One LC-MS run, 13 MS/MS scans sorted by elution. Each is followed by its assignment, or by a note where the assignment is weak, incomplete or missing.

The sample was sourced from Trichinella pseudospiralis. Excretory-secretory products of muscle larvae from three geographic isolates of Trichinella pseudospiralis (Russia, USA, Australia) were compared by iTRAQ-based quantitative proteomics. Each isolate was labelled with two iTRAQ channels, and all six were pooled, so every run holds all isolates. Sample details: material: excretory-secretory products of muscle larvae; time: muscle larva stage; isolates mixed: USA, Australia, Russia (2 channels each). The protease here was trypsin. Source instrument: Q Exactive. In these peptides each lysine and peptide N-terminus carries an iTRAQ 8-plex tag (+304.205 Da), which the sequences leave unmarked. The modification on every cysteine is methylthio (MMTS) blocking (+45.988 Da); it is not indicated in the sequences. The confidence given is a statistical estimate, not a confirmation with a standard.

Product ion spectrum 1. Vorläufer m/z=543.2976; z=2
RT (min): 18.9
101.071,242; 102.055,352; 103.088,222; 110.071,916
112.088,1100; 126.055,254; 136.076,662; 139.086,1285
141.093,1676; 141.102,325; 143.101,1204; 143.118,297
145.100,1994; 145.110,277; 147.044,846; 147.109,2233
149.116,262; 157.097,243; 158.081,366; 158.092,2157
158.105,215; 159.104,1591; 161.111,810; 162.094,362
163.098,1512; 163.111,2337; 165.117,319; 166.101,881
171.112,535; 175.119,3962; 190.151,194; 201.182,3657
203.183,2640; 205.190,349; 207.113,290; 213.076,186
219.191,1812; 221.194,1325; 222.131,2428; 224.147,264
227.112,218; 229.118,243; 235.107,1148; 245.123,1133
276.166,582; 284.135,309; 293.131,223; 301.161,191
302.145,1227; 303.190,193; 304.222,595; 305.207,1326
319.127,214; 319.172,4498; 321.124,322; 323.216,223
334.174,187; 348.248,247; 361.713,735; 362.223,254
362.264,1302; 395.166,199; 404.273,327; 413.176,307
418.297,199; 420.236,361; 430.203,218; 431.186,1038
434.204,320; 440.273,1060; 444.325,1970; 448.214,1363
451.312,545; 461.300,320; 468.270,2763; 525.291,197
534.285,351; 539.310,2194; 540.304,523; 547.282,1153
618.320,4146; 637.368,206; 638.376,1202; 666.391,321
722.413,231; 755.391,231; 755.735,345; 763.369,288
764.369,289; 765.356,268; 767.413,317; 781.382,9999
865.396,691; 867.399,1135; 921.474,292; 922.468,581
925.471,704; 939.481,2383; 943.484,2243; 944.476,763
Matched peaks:
* 175.119 = y1
* 319.172 = y3
* 448.214 = y4
* 547.282 = y5
* 618.320 = y6
* 468.270 = b1
* 539.310 = b2
* 638.376 = b3
* 767.413 = b4
* 158.092 = y1-NH3
* 245.123 = y2-NH3
* 301.161 = y3-H2O
* 302.145 = y3-NH3
* 430.203 = y4-H2O
* 431.186 = y4-NH3
* 440.273 = a1
* 534.285 = prec-H2O++
* 102.055 = E immonium
* 112.088 = R-NH3 immonium
* 136.076 = Y immonium
Interpretation: YAVEGSR [65%]

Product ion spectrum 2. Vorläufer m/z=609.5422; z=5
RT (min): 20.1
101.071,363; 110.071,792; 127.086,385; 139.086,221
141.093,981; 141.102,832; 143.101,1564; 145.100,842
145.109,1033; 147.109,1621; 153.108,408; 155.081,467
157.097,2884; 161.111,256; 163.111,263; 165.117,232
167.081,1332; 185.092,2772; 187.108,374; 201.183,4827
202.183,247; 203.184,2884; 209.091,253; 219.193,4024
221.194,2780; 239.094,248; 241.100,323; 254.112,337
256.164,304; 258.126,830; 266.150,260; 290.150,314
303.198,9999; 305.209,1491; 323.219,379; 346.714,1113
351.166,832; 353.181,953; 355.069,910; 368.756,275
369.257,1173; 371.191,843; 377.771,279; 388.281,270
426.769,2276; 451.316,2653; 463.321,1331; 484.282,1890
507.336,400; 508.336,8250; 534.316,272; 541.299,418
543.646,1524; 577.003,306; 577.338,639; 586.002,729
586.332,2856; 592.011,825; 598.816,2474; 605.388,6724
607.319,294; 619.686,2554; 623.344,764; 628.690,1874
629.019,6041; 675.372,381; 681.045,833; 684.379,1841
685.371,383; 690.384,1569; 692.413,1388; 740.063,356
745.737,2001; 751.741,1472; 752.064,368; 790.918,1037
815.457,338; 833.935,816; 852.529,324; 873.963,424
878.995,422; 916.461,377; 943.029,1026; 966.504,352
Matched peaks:
* 451.316 = y1
* 508.336 = y2
* 605.388 = y3
* 303.198 = y3++
* 692.413 = y4
* 346.714 = y4++
* 369.257 = b1++
* 852.529 = b2
* 426.769 = b2++
* 484.282 = b3++
* 541.299 = b4++
* 598.816 = b5++
* 543.646 = b6+++
* 878.995 = b7++
* 586.332 = b7+++
* 943.029 = b8++
* 629.019 = b8+++
* 690.384 = b10+++
* 751.741 = b12+++
* 127.086 = int. PG-CO
* 155.081 = int. PG
* 157.097 = int. PS-CO
* 167.081 = int. PS-H2O
* 185.092 = int. PS
* 187.108 = int. SV
* 371.191 = int. SPSV
* 101.071 = Q immonium
* 305.209 = intact tag
Interpretation: KDDNDKQQPSPSVSPGK [98%]
Modified residues: only the fixed ones | Chemical formula: C103[13C]28H219N35[15N]4O42 | Error: -9.0 ppm | Organism: Trichinella pseudospiralis | Order not shown by the fragments: P9-S10, P11-S12

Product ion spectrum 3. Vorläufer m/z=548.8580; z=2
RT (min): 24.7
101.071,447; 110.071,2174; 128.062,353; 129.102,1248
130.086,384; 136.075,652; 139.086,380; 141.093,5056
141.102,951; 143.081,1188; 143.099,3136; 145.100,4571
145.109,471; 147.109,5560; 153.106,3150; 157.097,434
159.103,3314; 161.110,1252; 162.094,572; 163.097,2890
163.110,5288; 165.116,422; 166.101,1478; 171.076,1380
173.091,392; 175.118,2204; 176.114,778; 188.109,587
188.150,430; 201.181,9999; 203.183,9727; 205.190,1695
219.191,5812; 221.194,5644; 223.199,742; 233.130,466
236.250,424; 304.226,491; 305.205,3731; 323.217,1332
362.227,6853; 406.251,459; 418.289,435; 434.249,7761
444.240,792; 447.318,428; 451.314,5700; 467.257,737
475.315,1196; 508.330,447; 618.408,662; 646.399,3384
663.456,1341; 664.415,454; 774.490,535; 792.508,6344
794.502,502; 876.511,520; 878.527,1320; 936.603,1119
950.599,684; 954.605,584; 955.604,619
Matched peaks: none made
Interpretation: unidentified

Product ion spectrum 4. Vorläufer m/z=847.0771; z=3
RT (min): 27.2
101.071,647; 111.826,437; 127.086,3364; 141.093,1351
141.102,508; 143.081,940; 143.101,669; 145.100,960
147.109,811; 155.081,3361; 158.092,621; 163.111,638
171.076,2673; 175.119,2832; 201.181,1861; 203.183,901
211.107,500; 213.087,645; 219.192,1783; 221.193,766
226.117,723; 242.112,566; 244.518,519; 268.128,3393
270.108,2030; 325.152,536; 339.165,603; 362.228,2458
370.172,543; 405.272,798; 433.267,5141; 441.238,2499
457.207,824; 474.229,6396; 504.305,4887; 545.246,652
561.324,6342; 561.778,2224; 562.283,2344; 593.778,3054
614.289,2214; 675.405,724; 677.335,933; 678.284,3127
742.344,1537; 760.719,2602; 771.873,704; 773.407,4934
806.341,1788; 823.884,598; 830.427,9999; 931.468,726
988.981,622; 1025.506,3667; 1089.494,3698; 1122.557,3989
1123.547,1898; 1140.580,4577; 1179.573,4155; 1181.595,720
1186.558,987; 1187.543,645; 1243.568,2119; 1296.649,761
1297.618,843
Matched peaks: none made
Interpretation: unknown

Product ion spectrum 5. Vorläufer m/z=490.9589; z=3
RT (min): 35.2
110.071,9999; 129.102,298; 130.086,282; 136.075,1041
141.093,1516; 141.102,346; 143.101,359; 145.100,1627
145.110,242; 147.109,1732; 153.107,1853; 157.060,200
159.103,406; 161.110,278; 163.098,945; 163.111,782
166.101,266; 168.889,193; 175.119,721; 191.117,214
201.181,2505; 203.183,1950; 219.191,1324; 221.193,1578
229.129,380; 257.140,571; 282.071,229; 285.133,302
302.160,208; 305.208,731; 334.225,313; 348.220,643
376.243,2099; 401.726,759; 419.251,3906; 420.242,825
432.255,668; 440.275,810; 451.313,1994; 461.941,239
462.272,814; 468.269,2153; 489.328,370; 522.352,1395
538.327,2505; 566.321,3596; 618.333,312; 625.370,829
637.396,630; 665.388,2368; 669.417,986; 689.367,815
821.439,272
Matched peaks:
* 451.313 = y1
* 522.352 = y2
* 669.417 = y3
* 419.251 = b1
* 566.321 = b2
* 665.388 = b3
* 401.726 = b4++
* 538.327 = a2
* 637.396 = a3
* 257.140 = int. HF-CO
* 285.133 = int. HF
* 110.071 = H immonium
* 305.208 = intact tag
Interpretation: NFVHFAK [85%]
Modified residues: only the fixed ones | Chemical formula: C56[13C]14H107N17[15N]2O15 | Error: -3.8 ppm | Order not shown by the fragments: none

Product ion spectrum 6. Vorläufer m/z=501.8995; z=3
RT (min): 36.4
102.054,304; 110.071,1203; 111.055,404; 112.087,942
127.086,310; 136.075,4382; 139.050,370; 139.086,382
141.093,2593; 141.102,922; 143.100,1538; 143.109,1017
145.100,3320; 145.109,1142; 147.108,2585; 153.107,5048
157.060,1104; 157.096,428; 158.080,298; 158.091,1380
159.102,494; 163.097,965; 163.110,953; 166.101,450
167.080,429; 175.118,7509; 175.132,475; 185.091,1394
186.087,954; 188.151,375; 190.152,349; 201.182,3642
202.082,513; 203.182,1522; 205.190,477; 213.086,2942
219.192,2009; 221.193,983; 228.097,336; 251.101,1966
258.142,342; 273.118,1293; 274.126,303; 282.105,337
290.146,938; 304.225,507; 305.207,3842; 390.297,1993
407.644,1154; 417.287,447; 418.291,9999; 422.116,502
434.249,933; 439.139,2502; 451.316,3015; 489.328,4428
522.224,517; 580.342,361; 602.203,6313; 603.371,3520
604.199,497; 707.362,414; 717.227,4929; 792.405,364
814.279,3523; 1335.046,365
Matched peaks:
* 175.118 = y1
* 290.146 = y2
* 439.139 = y3
* 602.203 = y4
* 717.227 = y5
* 814.279 = y6
* 407.644 = y6++
* 418.291 = b1
* 489.328 = b2
* 603.371 = b3
* 158.091 = y1-NH3
* 273.118 = y2-NH3
* 422.116 = y3-NH3
* 390.297 = a1
* 157.096 = int. SP-CO
* 167.080 = int. SP-H2O
* 185.091 = int. SP
* 186.087 = int. AN
* 202.082 = int. NS
* 213.086 = int. PD
* 112.087 = R-NH3 immonium
* 136.075 = Y immonium
* 305.207 = intact tag
Interpretation: IANSPDYCDR [99%]
Modified residues: only the fixed ones | Chemical formula: C55[13C]7H98N17[15N]O21S2 | Error: -2.2 ppm | Order not shown by the fragments: none

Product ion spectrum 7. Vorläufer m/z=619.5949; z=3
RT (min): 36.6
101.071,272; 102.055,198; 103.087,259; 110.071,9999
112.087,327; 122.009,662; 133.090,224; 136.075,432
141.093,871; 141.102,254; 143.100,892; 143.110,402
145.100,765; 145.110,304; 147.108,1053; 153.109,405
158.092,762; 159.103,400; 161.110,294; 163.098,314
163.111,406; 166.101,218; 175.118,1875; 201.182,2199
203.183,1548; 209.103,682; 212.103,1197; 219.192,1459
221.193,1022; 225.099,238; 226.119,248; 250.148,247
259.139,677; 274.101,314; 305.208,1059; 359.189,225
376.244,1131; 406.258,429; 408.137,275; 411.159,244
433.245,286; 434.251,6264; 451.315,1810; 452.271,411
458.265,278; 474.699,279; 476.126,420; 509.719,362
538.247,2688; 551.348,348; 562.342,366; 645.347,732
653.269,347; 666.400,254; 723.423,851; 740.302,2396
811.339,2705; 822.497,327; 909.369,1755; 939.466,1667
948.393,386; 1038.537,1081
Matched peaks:
* 175.118 = y1
* 538.247 = y4
* 653.269 = y5
* 740.302 = y6
* 811.339 = y7
* 948.393 = y8
* 474.699 = y8++
* 434.251 = b1
* 645.347 = b3
* 909.369 = b5
* 158.092 = y1-NH3
* 259.139 = y2-NH3
* 408.137 = y3-NH3
* 406.258 = a1
* 209.103 = int. HA
* 212.103 = int. PN
* 274.101 = int. ASD
* 411.159 = int. DHAS
* 476.126 = int. PNCD
* 102.055 = E immonium
* 110.071 = H immonium
* 112.087 = R-NH3 immonium
* 305.208 = intact tag
Interpretation: EPNCDHASDICTR [98%]
Modified residues: only the fixed ones | Chemical formula: C65[13C]7H117N22[15N]O26S4 | Error: +0.0 ppm | Organism: Trichinella pseudospiralis | Order not shown by the fragments: P2-N3, C4-D5, I10-T12

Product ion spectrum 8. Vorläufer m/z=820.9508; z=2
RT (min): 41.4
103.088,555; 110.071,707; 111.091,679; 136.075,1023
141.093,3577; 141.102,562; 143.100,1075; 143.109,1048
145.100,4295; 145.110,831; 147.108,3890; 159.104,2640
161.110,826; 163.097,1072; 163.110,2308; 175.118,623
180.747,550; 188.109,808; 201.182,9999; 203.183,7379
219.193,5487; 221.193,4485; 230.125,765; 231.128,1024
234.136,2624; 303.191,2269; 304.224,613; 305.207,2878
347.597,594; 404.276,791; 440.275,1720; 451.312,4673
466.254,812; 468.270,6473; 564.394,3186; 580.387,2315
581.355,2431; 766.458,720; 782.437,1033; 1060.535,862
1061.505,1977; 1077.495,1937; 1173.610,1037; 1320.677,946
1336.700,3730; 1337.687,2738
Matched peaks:
* 451.312 = y1
* 564.394 = y2
* 1060.535 = y6
* 1173.610 = y7
* 468.270 = b1
* 581.355 = b2
* 1077.495 = b6
* 440.275 = a1
* 136.075 = Y immonium
* 305.207 = intact tag
Interpretation: YLAECFLK [35%]

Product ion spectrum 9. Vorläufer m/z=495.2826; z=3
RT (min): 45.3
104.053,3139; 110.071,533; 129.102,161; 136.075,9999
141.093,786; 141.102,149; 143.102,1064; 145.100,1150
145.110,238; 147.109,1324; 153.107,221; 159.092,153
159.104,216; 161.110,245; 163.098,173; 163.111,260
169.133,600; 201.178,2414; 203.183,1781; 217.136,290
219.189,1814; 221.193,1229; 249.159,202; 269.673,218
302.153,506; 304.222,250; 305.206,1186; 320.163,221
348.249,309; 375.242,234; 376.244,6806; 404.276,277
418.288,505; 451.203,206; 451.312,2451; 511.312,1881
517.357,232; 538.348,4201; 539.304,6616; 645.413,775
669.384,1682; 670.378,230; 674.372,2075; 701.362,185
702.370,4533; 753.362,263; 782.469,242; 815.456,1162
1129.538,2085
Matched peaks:
* 451.312 = y1
* 538.348 = y2
* 269.673 = y2++
* 669.384 = y3
* 782.469 = y4
* 376.244 = b1
* 539.304 = b2
* 702.370 = b3
* 815.456 = b4
* 348.249 = a1
* 511.312 = a2
* 674.372 = a3
* 104.053 = M immonium
* 136.075 = Y immonium
Interpretation: AYYLMSK [95%]
Modified residues: only the fixed ones | Chemical formula: C55[13C]14H110N14[15N]2O17S | Error: -7.2 ppm | Organism: Trichinella pseudospiralis | Order not shown by the fragments: none

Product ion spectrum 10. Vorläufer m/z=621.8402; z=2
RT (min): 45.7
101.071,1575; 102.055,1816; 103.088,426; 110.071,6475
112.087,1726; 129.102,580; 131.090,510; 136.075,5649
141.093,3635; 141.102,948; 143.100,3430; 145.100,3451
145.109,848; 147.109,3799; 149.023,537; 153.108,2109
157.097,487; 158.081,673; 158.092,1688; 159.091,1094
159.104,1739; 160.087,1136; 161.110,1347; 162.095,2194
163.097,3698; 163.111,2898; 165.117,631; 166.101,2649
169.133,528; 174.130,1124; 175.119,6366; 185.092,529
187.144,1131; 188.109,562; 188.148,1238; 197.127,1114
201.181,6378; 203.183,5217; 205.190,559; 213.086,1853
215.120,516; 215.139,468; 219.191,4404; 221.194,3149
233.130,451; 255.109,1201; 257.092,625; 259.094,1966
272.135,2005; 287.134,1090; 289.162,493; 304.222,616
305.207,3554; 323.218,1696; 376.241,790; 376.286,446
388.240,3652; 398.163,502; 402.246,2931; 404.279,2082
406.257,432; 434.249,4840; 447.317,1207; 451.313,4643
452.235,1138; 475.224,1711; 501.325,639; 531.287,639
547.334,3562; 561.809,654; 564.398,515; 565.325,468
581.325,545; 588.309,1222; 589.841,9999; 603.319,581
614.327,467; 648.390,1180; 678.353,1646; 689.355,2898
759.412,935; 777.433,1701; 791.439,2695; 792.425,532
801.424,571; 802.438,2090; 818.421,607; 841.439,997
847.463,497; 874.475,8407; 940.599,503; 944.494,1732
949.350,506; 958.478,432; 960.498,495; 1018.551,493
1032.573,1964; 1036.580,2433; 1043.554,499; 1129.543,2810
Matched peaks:
* 175.119 = y1
* 289.162 = y2
* 402.246 = y3
* 531.287 = y4
* 678.353 = y5
* 791.439 = y6
* 565.325 = b2
* 841.439 = b4
* 158.092 = y1-NH3
* 272.135 = y2-NH3
* 589.841 = prec-CH4SO++
* 102.055 = E immonium
* 112.087 = R-NH3 immonium
Interpretation: M[Oxidation]IFELNR [90%]
Modified residues: oxidation on M1 | Chemical formula: C48[13C]7H91N14[15N]O15S | Error: -7.0 ppm | Order not shown by the fragments: none

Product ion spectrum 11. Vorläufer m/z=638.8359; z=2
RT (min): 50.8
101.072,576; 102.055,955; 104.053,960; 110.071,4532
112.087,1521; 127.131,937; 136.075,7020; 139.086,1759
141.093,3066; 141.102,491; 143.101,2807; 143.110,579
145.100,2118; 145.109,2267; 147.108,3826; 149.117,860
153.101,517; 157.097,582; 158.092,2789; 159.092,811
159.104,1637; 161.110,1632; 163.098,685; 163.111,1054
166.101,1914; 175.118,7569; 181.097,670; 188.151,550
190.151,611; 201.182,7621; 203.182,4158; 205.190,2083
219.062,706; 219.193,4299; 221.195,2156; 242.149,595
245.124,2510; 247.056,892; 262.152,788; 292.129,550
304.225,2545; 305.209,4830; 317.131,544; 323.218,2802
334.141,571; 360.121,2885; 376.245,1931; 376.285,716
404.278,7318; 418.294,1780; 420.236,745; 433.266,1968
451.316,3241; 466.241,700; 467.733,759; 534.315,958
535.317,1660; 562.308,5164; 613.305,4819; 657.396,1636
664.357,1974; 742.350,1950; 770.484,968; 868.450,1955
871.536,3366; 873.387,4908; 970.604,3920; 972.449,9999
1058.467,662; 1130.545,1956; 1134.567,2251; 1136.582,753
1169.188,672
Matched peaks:
* 175.118 = y1
* 262.152 = y2
* 466.241 = y4
* 613.305 = y5
* 742.350 = y6
* 873.387 = y7
* 404.278 = b1
* 535.317 = b2
* 664.357 = b3
* 868.450 = b5
* 158.092 = y1-NH3
* 245.124 = y2-NH3
* 376.285 = a1
* 292.129 = int. GFS
* 102.055 = E immonium
* 104.053 = M immonium
* 112.087 = R-NH3 immonium
* 305.209 = intact tag
Interpretation: VMEFGFSR [95%]
Modified residues: only the fixed ones | Chemical formula: C51[13C]7H89N14[15N]O15S | Error: -1.3 ppm | Organism: Trichinella pseudospiralis | Order not shown by the fragments: none

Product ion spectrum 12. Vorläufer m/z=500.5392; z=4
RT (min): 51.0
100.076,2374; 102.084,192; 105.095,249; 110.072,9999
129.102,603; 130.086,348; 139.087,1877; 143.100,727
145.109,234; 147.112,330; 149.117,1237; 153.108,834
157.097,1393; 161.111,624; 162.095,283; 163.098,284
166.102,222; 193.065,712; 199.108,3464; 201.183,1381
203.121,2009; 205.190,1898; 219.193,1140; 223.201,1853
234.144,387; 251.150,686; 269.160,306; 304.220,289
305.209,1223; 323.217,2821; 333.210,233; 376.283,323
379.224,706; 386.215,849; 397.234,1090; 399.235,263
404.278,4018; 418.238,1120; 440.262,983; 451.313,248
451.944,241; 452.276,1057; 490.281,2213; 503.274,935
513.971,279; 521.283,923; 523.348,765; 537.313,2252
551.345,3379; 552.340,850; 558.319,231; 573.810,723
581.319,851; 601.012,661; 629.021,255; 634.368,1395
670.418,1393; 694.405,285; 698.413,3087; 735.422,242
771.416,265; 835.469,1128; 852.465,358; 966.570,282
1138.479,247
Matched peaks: none made
Interpretation: no confident match

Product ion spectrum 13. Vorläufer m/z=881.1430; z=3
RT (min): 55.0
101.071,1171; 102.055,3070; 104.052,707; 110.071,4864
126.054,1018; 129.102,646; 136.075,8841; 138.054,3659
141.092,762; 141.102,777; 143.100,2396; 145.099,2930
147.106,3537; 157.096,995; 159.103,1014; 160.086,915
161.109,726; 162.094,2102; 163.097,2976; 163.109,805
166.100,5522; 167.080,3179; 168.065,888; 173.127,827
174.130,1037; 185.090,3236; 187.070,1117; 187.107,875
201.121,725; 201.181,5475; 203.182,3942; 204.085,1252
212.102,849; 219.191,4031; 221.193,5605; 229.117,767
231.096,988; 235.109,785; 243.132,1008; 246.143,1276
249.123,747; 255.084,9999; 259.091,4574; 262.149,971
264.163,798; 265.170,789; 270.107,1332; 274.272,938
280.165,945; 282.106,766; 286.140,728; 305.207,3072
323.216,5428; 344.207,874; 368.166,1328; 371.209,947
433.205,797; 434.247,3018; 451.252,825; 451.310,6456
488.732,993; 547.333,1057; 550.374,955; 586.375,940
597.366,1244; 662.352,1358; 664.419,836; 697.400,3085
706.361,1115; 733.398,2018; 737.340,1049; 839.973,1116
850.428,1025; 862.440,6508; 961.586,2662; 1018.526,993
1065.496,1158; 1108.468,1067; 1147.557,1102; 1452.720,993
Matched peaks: none made
Interpretation: not identified